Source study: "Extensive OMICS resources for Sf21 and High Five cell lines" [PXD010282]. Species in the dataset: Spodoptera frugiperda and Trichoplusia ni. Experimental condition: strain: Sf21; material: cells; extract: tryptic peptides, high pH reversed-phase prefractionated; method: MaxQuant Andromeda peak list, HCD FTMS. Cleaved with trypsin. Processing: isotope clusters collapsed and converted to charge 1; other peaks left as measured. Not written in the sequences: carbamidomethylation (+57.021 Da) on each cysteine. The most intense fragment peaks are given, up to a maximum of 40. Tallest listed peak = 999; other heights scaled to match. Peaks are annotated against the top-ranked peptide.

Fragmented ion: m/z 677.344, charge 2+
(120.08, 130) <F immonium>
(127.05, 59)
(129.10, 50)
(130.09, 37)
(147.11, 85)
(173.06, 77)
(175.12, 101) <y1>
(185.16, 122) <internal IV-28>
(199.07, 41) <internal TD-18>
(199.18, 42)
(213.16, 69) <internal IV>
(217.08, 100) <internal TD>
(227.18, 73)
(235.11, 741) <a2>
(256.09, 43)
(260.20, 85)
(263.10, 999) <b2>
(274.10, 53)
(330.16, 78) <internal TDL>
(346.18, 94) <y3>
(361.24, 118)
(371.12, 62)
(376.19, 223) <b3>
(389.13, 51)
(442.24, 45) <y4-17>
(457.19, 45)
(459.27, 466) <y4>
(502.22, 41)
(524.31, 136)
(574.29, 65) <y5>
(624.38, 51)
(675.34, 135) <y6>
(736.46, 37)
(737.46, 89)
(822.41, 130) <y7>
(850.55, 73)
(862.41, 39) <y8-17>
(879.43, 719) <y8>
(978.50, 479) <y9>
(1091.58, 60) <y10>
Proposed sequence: DFIVGFTDLGNR (0.99)
Chemical formula: C61H92N16O19 | Intensity explained: 79% | Bonds covered: 9 of 11 | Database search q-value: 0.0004 | Protein match: Thioredoxin domain-containing protein 9 (LOC118281199, A0A2H1WGX7) | Protein's organism: Spodoptera frugiperda | Precursor neutral mass: 1352.673 Da | Stretches of unproven order: D1-F2, G10-N11